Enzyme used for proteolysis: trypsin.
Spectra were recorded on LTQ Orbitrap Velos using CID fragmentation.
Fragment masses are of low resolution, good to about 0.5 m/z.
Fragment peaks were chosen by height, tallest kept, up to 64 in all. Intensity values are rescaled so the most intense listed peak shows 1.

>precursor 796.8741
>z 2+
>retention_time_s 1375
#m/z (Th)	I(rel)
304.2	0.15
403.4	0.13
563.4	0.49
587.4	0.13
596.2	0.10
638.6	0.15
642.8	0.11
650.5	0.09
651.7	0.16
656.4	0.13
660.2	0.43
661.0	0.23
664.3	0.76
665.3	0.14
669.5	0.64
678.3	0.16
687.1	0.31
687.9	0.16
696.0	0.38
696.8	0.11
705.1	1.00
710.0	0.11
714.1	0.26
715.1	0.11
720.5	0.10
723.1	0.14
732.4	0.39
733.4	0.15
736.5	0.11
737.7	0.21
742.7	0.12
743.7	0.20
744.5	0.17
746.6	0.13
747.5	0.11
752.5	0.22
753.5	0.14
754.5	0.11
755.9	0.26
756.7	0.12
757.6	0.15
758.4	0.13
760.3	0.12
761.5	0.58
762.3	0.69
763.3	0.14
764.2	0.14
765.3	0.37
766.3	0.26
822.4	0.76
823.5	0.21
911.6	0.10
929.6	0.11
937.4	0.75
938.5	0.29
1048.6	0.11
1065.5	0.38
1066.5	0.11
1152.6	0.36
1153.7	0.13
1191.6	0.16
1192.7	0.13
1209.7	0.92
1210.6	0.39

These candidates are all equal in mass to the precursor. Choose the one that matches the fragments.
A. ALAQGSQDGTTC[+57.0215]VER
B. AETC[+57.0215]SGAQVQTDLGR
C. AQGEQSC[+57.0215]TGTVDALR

ALAQGSQDGTTC[+57.0215]VER, candidate A. b and y ions matched: 15 for A, 2 for B and 2 for C.

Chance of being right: 99%
Fragment matches: 304.2 y2+; 403.4 y3+; 563.4 y4+; 656.4 b7+; 664.3 y5+; 665.3 y5+ 13C; 669.5 y12++; 705.1 y13++; 761.5 y14++; 765.3 y6+; 822.4 y7+; 823.5 y7+ 13C; 929.6 b10+; 937.4 y8+; 938.5 y8+ 13C; 1065.5 y9+; 1066.5 y9+ 13C; 1152.6 y10+; 1153.7 y10+ 13C; 1209.7 y11+; 1210.6 y11+ 13C